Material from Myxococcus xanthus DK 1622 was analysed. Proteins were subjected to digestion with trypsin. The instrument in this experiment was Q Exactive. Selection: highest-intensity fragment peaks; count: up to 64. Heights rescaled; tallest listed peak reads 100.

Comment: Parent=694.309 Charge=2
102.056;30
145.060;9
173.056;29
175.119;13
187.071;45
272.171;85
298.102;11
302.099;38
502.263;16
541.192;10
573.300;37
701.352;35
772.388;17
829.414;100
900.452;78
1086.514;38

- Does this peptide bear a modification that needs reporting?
  Negative.

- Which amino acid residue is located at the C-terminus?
  R, that is, arginine.

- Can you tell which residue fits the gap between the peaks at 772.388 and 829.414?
  Difference 57.026, in line with glycine (G) (residue mass 57.021).

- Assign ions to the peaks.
  m/z 175.119: y1
m/z 272.171: y2
m/z 502.263: y4
m/z 573.300: y5
m/z 701.352: y6
m/z 772.388: y7
m/z 829.414: y8
m/z 900.452: y9
m/z 1086.514: y11
m/z 173.056: b2
m/z 302.099: b3
m/z 541.192: b6-H2O
m/z 145.060: a2
m/z 187.071: int GE
m/z 102.056: imm E

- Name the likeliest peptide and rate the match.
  {"DGEGEAGAQATEPR": "high, 99%"}

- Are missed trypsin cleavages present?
  Zero.

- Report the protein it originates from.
  DnaJ domain protein (MXAN_3349, Q1D726), residues 157 to 170.

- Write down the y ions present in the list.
  y1, y2, y4, y5, y6, y7, y8, y9 and y11.

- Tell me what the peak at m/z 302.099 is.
  The peak at m/z 302.099 is the ion b3, which here means the first 3 residues (DGE), charge 1+.